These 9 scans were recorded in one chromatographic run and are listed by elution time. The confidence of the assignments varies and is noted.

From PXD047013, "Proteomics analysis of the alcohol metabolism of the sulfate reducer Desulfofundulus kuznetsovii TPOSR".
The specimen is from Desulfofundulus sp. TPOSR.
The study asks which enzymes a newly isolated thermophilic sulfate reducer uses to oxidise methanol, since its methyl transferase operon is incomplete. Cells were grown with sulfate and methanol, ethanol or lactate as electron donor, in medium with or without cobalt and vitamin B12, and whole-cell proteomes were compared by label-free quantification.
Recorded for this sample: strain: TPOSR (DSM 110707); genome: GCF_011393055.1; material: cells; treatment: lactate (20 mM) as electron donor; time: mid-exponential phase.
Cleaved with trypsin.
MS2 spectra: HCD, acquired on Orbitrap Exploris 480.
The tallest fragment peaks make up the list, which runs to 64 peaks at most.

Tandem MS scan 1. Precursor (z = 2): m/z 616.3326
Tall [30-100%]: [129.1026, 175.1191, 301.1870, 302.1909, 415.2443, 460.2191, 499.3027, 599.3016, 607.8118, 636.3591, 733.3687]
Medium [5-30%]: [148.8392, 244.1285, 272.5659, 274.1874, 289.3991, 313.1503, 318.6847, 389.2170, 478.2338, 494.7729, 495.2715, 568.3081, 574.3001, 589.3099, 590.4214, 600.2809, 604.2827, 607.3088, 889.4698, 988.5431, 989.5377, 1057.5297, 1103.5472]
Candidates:
1. KDVD[Dehydrated]GVHPINR, probability 85%
Neutral mass: 1230.651 Da; Order taken from the database: D4-V6, P8-N10
Fragment annotation: y1 +R at 175.1191, y4 +PIN at 499.3027, y5 +H at 636.3591, y5++ at 318.6847, y8 +D[Dehydrated]GV at 889.4698, y9 +V at 988.5431, y9++ at 494.7729, y10 +D at 1103.5472, b2 +KD at 244.1285, b7 at 733.3687, b10 +PIN at 1057.5297, prec-NH3++ at 607.8118, y9++ M+1 at 495.2715

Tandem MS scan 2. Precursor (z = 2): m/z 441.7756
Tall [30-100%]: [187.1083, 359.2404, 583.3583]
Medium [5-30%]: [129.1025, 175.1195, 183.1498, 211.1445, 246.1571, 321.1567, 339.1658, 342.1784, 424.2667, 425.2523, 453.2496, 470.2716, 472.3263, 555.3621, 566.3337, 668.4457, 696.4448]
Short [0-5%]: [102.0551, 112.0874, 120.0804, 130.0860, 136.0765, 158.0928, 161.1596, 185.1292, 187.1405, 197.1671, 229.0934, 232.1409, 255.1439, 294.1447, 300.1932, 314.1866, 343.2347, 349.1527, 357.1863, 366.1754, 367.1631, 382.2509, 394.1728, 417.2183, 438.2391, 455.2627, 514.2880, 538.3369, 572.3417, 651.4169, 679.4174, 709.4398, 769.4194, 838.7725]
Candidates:
1. KGGNLIIPA, probability 95%
Neutral mass: 881.537 Da; Order taken from the database: K1-N4, P8-A9
Fragment annotation: y2 +PA at 187.1083, y3 +I at 300.1932, b4 at 357.1863, b5 +L at 470.2716, b6 +I at 583.3583, b7 +I at 696.4448, b5-NH3 at 453.2496, b6-NH3 at 566.3337, b7-NH3 at 679.4174, a6 at 555.3621, a7 at 668.4457, int. IP-CO at 183.1498, int. IP at 211.1445, int. GGN at 229.0934, int. GGNL at 342.1784

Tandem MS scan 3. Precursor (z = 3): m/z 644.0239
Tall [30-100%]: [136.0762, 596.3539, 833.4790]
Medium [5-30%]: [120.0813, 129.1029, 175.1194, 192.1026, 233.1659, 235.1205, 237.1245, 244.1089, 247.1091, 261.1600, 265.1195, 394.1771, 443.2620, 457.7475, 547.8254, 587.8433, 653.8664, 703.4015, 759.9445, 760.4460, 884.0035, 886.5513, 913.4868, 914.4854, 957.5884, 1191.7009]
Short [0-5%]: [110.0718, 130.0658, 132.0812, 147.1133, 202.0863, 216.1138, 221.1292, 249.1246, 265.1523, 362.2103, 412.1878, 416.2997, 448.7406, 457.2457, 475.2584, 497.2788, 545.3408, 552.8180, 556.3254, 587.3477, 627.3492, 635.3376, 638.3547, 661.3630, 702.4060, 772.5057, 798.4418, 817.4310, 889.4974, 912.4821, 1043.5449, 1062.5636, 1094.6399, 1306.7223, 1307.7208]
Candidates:
1. YTFIVDPHANKVEIK[Formyl]K, probability 80%
Neutral mass: 1929.050 Da
Fragment annotation: y1 +K at 147.1133, y3 +IK[Formyl] at 416.2997, y4 +E at 545.3408, y6 +KV at 772.5057, y7 +N at 886.5513, y8 +A at 957.5884, y9 +H at 1094.6399, y9++ at 547.8254, y10 +P at 1191.7009, y10++ at 596.3539, y11 +D at 1306.7223, y11++ at 653.8664, y12++ +V at 703.4015, y13++ +I at 759.9445, y14++ +F at 833.4790, y15++ +T at 884.0035, b2 +YT at 265.1195, b3 +F at 412.1878, y1-H2O at 129.1029, y10-H2O++ at 587.3477, y10-NH3++ at 587.8433, b2-H2O at 247.1091, b3-H2O at 394.1771, a2 at 237.1245, prec-NH3+++ at 638.3547, int. TF-CO at 221.1292, int. PH at 235.1205, int. TF at 249.1246, int. TFI at 362.2103, int. FIVD at 475.2584, Imm-H at 110.0718, Imm-F at 120.0813, Imm-Y at 136.0762, y13++ M+1 at 760.4460, y11 M+1 at 1307.7208

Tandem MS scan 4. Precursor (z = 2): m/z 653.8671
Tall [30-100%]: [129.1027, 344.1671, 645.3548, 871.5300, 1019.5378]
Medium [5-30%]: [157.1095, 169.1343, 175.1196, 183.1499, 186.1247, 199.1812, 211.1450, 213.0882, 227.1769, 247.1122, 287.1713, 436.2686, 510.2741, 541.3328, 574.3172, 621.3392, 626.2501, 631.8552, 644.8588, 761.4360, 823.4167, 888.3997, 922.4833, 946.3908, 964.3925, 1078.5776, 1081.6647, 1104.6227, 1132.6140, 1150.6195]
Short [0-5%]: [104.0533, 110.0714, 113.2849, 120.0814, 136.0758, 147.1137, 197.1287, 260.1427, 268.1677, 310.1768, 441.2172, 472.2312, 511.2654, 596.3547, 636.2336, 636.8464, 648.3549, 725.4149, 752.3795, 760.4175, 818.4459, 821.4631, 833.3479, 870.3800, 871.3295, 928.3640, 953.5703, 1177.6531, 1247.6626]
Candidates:
1. RGYGITLGNSLR, probability 99%
Neutral mass: 1305.720 Da; Order taken from the database: G2-I5, N9-S10
Fragment annotation: y1 +R at 175.1196, y7 at 760.4175, y11 at 1150.6195, b6 at 648.3549, b7 +L at 761.4360, b8 +G at 818.4459, b10 +NS at 1019.5378, b10++ at 510.2741, b11 +L at 1132.6140, y1-H2O at 157.1095, a11 at 1104.6227, prec-H2O++ at 644.8588, prec-NH3++ at 645.3548, Imm-Y at 136.0758

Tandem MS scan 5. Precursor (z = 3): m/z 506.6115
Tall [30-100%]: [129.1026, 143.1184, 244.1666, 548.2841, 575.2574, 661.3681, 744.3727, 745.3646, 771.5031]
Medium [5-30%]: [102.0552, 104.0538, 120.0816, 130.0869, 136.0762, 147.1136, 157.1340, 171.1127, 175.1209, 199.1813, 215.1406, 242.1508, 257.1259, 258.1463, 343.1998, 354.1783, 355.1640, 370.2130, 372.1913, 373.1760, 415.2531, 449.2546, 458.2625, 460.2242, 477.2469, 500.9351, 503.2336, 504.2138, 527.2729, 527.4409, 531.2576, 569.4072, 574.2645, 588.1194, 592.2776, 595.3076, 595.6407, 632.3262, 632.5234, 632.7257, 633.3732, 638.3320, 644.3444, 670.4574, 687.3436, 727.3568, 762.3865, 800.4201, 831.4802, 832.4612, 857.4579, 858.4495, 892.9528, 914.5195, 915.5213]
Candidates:
1. KYNAAIIGLAMNE[Dehydrated]K, probability 90%
Neutral mass: 1516.813 Da; Order taken from the database: K1-A4
Fragment annotation: y1 +K at 147.1136, y2 +E[Dehydrated] at 258.1463, y3 +N at 372.1913, y4 +M at 503.2336, y5 +A at 574.2645, y6 +L at 687.3436, y7 +G at 744.3727, y8 +I at 857.4579, b4 at 477.2469, b5 +A at 548.2841, b6 +I at 661.3681, b8 +IG at 831.4802, y1-H2O at 129.1026, y1-NH3 at 130.0869, y3-H2O at 354.1783, y3-NH3 at 355.1640, y7-NH3 at 727.3568, b4-NH3 at 460.2242, b5-NH3 at 531.2576, b6-NH3 at 644.3444, a4 at 449.2546, a6 at 633.3732, prec-NH3+++ at 500.9351, int. IG-CO at 143.1184, int. IG at 171.1127, int. GLA at 242.1508, int. NAA at 257.1259, Imm-M at 104.0538, Imm-Y at 136.0762

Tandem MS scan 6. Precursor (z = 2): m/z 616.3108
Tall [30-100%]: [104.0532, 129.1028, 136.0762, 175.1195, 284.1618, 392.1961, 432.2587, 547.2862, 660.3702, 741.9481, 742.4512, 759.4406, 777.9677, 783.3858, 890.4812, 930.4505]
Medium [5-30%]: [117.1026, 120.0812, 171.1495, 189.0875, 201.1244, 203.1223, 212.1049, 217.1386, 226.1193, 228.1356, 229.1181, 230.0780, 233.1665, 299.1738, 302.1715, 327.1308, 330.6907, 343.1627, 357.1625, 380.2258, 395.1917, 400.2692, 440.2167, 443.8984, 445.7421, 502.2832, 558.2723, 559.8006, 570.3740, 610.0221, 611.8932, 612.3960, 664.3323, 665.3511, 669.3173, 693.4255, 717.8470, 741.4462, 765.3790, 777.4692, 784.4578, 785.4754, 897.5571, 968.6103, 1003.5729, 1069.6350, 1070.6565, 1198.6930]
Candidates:
1. STIFPQMIGHT, probability 50%
Neutral mass: 1230.607 Da
Fragment annotation: y5 at 558.2723, y7 +PQ at 783.3858, y7++ at 392.1961, y8 +F at 930.4505, b2 +ST at 189.0875, b3 +I at 302.1715, y7-H2O at 765.3790, b3-H2O at 284.1618, int. PQM at 357.1625, Imm-M at 104.0532, Imm-F at 120.0812

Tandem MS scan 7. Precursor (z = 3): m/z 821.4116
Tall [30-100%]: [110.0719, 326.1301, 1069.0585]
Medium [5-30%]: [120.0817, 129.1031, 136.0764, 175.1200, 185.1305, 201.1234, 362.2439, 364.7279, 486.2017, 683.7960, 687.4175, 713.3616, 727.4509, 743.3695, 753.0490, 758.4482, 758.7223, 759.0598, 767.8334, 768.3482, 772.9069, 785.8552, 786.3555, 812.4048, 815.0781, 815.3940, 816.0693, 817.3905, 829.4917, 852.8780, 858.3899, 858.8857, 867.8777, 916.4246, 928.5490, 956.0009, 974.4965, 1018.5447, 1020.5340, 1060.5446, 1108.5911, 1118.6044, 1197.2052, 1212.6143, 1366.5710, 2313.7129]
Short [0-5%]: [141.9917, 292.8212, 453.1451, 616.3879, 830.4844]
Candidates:
1. MGHPESEVYLSNPAVAAASAILGR and a sodium ion in place of a proton (+21.982 Da), position not fixed by the fragments, probability 40%
Neutral mass: 2461.213 Da
Fragment annotation: y1 +R at 175.1200, y6 at 616.3879, y7 +A at 687.4175, y8 +A at 758.4482, y9 +A at 829.4917, y10 +V at 928.5490, y19++ at 956.0009, y20++ +E at 1020.5340, y21++ +P at 1069.0585, y22+++ +H at 758.7223, b3 +MGH at 326.1301, b12 at 1366.5710, b12++ at 683.7960, b14++ +PA at 767.8334, b16++ +VA at 852.8780, y21-NH3++ at 1060.5446, prec-H2O+++ at 815.3940, int. AI at 185.1305, int. LS at 201.1234, Imm-H at 110.0719, Imm-Y at 136.0764

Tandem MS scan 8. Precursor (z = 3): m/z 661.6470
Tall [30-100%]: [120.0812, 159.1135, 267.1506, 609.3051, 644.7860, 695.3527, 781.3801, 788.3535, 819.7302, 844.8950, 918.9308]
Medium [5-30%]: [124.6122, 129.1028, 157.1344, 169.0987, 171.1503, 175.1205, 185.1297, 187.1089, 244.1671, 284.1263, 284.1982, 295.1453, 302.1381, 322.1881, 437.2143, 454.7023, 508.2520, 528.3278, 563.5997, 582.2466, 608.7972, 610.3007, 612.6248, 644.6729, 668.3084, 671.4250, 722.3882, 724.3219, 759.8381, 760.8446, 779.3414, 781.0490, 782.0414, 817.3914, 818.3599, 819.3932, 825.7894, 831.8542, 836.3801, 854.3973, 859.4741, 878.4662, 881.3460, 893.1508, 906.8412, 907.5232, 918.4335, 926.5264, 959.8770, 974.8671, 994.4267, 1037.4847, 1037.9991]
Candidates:
1. FFIGAVANPFADPFEFR and a potassium ion in place of a proton (+37.956 Da), position not fixed by the fragments, probability 90%
Neutral mass: 1981.919 Da
Fragment annotation: y1 +R at 175.1205, y2 +F at 322.1881, y5 +PFE at 695.3527, y9++ at 582.2466, y12++ +VAN at 724.3219, y13++ +A at 759.8381, y14++ +G at 788.3535, y15++ +I at 844.8950, y15+++ at 563.5997, y16++ +F at 918.4335, y16+++ at 612.6248, b2 +FF at 295.1453, y14-H2O++ at 779.3414, y15-NH3++ at 836.3801, a2 at 267.1506, Imm-F at 120.0812, y16++ M+1 at 918.9308

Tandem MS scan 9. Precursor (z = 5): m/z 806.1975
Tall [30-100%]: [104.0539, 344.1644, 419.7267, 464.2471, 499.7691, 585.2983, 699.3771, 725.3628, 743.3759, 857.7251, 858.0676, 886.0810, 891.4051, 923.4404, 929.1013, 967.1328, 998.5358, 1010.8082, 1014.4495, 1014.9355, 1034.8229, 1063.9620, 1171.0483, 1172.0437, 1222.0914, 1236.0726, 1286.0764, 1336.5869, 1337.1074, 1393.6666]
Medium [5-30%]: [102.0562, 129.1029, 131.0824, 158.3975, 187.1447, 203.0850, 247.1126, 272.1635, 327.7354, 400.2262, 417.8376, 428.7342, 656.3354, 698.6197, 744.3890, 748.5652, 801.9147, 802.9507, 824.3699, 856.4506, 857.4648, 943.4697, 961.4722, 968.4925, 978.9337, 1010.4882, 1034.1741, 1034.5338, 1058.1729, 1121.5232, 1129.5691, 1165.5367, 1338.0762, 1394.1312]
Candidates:
1. SALQNAASIAAMILTTETLVAEKPEKEKDTGMGGGMPPM and a potassium ion in place of a proton (+37.956 Da), position not fixed by the fragments, probability 40%
Neutral mass: 4025.951 Da
Fragment annotation: y2 +PM at 247.1126, y3 +P at 344.1644, y18++ at 978.9337, y19++ +A at 1014.4495, y20++ +V at 1063.9620, y22++ +TL at 1171.0483, y24++ +TE at 1286.0764, y24+++ at 857.7251, y25++ +T at 1336.5869, y25+++ at 891.4051, y26+++ +L at 929.1013, y28+++ +MI at 1010.4882, y29+++ +A at 1034.1741, b3 +SAL at 272.1635, b4 +Q at 400.2262, b6 +NA at 585.2983, b7 +A at 656.3354, b8 +S at 743.3759, b9 +I at 856.4506, b11 +AA at 998.5358, b12 +M at 1129.5691, b8-H2O at 725.3628, a2 at 131.0824, int. AM at 203.0850, Imm-E at 102.0562, Imm-M at 104.0539